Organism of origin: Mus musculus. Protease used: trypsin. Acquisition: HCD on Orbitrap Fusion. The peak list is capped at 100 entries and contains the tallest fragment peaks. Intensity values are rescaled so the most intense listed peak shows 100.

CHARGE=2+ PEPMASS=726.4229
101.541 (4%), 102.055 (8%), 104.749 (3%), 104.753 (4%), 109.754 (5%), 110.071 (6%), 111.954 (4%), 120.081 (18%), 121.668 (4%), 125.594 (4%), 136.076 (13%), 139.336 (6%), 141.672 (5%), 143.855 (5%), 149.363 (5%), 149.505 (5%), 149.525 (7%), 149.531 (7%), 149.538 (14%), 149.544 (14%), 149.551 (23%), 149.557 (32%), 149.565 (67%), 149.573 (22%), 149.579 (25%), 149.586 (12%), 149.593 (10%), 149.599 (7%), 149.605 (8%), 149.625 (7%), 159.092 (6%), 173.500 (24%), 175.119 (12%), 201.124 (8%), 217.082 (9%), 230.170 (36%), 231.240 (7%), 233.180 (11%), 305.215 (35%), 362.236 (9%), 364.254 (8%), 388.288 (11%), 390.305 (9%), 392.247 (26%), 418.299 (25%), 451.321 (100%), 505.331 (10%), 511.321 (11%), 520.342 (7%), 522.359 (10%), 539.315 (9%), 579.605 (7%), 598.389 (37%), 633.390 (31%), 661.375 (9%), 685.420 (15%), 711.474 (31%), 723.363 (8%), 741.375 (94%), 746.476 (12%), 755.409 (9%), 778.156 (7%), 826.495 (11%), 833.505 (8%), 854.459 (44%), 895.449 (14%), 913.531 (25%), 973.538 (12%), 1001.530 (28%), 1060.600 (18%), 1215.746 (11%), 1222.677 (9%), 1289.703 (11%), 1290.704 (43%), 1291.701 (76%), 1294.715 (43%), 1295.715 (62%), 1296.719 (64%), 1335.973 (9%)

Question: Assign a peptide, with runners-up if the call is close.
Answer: (tmtpro)-SFSDLFK(tmtpro), probability 99%

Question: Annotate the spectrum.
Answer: 120.081 -> immonium F; 305.215 -> intact tag; 364.254 -> a1; 392.247 -> b1; 451.321 -> y1; 511.321 -> a2; 539.315 -> b2; 598.389 -> y2; 711.474 -> y3; 723.363 -> b4-H2O; 741.375 -> b4; 826.495 -> y4; 854.459 -> b5; 913.531 -> y5; 973.538 -> a6; 1001.530 -> b6; 1060.600 -> y6

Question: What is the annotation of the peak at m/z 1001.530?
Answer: The peak at m/z 1001.530 is the ion b6, which here means the first 6 residues (SFSDLF), charge 1+.

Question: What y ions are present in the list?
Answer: y1, y2, y3, y4, y5 and y6.

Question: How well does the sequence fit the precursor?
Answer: The error is -0.3 ppm relative to the theoretical m/z of 726.4231.

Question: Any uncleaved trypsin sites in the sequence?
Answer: No, none.